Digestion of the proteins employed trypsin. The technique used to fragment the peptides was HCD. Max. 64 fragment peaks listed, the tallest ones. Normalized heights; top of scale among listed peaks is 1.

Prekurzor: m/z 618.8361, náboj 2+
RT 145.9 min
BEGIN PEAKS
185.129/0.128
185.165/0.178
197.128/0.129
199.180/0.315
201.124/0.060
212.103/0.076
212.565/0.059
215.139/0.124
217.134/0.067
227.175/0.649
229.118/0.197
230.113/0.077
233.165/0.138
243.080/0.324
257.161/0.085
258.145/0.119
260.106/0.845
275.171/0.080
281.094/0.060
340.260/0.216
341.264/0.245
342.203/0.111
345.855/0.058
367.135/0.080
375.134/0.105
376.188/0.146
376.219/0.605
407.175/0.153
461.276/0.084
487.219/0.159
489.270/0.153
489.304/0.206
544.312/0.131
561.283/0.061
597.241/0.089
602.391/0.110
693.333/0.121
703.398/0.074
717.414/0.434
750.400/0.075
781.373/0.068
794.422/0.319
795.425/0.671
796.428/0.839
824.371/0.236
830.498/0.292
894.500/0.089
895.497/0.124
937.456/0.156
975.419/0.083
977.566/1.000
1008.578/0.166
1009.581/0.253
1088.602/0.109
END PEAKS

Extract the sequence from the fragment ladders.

Precursor: m/z 618.8361; charge: 2+; neutral mass: 1235.658 Da.

With water plus a proton (19.018) as the starting point, the y ladder from the C-terminus reads:
y2 275.171: +256.153 = possibly K + Q
y3 376.219: +101.048 = T
y4 489.304: +113.085 = L/I
y5 602.391: +113.087 = L/I
y6 717.414: +115.023 = D
y7 830.498: +113.084 = L/I
y8 977.566: +147.068 = F
Beyond the last y ion, up to the whole peptide (MH+): 259.10 = possibly C + R, or M + Q

b ladder from the N-terminus, baseline proton = 1.007:
b2 260.106: +259.099 = possibly C + R, or M + Q
b3 407.175: +147.069 = F

Result: (259.099 Da)FLDLLT(256.153 Da), incomplete where a mass is shown. I and L are not distinguished.

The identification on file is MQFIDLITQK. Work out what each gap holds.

The gap of 259.099 is MQ, calculated 259.099.
The gap of 256.153 is QK, calculated 256.154.
Total: 1235.658 Da calculated, 1235.658 Da from the precursor.

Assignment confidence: high
Annotated peaks: b2-NH3+ 243.080, y2-H2O+ 257.161, y2-NH3+ 258.145, b2+ 260.106, y2+ 275.171, internal-IDL 342.203, internal-FID 376.188, y3+ 376.219, b3+ 407.175, internal-FIDL 489.270, y4+ 489.304, y9-H2O++ 544.312, y5+ 602.391, y6+ 717.414, y7+ 830.498, y8+ 977.566, y9-NH3+ 1088.602